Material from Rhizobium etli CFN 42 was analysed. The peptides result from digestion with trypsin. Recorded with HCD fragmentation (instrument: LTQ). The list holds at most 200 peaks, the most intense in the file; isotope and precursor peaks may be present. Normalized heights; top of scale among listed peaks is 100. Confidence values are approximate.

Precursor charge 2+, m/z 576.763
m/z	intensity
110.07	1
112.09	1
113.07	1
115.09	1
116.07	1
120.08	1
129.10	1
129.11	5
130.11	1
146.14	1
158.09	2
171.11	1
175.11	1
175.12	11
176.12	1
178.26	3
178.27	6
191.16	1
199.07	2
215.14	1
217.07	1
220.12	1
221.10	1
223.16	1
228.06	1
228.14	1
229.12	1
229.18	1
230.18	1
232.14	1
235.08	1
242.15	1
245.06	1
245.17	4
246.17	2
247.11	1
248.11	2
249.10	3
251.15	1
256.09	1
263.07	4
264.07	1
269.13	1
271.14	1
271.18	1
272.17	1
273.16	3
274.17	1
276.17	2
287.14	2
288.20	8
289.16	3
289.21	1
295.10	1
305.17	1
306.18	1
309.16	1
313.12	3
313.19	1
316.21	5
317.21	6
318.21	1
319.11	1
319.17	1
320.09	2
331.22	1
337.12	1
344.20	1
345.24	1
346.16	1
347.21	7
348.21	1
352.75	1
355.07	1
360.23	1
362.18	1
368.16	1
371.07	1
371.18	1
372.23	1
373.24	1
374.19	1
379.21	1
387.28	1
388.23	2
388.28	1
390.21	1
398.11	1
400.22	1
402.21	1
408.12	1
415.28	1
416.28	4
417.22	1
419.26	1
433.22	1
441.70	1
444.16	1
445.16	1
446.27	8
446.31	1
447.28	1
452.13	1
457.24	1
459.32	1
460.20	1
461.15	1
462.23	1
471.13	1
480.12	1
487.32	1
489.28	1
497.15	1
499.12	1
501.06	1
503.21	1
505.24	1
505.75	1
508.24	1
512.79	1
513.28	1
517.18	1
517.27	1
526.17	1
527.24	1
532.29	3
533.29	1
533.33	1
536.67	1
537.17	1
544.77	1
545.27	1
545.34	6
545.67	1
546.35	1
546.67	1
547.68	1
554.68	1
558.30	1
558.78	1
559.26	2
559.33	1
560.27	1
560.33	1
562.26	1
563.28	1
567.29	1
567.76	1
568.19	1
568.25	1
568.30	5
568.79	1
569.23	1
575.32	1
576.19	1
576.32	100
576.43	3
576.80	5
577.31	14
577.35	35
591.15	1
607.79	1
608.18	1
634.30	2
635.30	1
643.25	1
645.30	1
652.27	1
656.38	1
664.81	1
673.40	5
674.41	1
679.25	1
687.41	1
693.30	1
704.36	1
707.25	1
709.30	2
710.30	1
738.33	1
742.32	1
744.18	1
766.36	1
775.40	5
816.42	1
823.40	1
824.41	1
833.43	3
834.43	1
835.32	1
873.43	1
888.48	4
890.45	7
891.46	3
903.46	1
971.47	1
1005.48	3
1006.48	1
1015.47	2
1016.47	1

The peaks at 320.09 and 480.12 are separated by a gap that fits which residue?
It works out to 160.03, which fits cysteine (C) with carbamidomethylation (residue mass 160.03).

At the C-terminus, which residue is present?
Arginine, written R.

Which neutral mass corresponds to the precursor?
1151.511 Da, from (m/z − 1.00728) × 2.

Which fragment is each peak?
y1 +R (175.12), y2 +T (276.17), y3 +A (347.21), y4 +V (446.27), y5 +V (545.34), y6 +Q (673.40), y7 +C(+57.02) (833.43), y7^2 (417.22), y8 +G (890.45), y9 +D (1005.48), b2 +M(+15.99)D (263.07), b3 +G (320.09), b4 +C(+57.02) (480.12), b5 +Q (608.18), b6 +V (707.25), y1-17 (158.09), y6-17 (656.38), y8-17 (873.43), b2-64 (199.07), b2-18 (245.06), b3-64 (256.09), b5-17 (591.15), b6-64 (643.25), b7-64 (742.32), a2 (235.08), a4 (452.13), a6 (679.25), p-18^2 (567.76), p-17^2 (568.25), internal DGC(+57.02)Q (461.15), imm. R-17 (112.09), y1 13C (176.12), b2 13C (264.07), y3 13C (348.21), y4 13C (447.28), y5 13C (546.35), y6 13C (674.41), y7 13C (834.43), y8 13C (891.46), y9 13C (1006.48)

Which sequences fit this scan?
  M(+15.99)DGC(+57.02)QVVATR | 0.99

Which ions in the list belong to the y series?
y1, y2, y3, y4, y5, y6, y7, y8 and y9.

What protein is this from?
Large ribosomal subunit protein uL3 (rplC, Q2K9L6), residues 30 to 39.

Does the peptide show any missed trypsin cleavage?
No, none.